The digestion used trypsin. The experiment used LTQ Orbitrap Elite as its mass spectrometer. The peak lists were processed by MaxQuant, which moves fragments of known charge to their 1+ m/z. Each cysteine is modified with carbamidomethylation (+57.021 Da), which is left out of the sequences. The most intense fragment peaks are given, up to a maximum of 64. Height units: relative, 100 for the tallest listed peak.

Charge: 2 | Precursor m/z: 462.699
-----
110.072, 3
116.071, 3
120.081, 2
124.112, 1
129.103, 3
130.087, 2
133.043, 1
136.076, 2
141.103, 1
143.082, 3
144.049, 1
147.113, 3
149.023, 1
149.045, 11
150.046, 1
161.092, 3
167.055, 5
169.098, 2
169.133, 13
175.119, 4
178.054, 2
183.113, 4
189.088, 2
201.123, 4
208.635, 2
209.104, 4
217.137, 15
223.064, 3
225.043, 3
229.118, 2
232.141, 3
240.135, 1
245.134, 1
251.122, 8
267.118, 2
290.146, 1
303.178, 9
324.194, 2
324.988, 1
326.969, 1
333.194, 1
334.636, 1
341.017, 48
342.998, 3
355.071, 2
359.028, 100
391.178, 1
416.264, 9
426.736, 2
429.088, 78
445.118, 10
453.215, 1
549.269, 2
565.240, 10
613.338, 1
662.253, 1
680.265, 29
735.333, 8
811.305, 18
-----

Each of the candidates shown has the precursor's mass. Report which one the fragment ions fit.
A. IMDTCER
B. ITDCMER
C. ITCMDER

A, sequence IMDTCER. The b and y ion matches total 5 for A, 2 for B and 2 for C.

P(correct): 0.95
Ions assigned: 133.043 (immonium C(cam)), 175.119 (y1), 217.137 (a2), 245.134 (b2), 565.240 (y4), 662.253 (y5-H2O), 680.265 (y5), 811.305 (y6)